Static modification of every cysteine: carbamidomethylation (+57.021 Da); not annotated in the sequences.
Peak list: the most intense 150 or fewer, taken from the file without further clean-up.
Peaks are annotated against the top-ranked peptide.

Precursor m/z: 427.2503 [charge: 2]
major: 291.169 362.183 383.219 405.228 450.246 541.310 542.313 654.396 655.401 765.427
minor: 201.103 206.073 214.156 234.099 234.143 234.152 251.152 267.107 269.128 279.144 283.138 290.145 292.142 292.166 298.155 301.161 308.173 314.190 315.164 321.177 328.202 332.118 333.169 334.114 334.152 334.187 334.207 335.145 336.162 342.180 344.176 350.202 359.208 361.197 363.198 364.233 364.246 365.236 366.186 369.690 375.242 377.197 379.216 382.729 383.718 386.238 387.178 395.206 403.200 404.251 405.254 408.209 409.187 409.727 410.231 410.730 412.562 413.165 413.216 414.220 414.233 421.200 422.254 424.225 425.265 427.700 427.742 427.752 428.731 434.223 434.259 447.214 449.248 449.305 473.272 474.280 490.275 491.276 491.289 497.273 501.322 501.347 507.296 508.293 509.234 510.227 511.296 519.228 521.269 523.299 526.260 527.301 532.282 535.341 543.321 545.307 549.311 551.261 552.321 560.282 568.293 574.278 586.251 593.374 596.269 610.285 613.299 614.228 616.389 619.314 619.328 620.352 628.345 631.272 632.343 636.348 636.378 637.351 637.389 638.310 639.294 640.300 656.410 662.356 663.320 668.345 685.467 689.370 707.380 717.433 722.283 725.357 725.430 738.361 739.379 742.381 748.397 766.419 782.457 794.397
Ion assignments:
234.143,y2
251.152,int(LH)
291.169,y3
308.173,int(HIG)
364.233,int(LHI)
365.236,int(LHI) isotope
382.729,y7-H2O++
383.219,y7-NH3++
383.718,y7-NH3++ isotope
386.238,y4-H2O
395.206,int(HIGS)
404.251,y4
422.254,a4
450.246,b4
523.299,y5-H2O
541.310,y5
542.313,y5 isotope
543.321,y5 2nd isotope
620.352,b6
636.378,y6-H2O
654.396,y6
655.401,y6 isotope
656.410,y6 2nd isotope
689.370,b7-H2O
707.380,b7
765.427,y7-NH3
782.457,y7
Suggested sequence: AQLHIGSK (0.99)
Modifications: none
Chemical formula: C37H64N12O11
Monoisotopic mass: 852.4818 Da
Precursor error: +5.0 ppm
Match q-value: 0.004
Order not fixed by the main ion series: none

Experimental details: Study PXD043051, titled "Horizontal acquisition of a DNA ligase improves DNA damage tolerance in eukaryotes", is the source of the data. The sample originates from Adineta vaga. Digestion protease: trypsin. Which instrument? timsTOF Pro.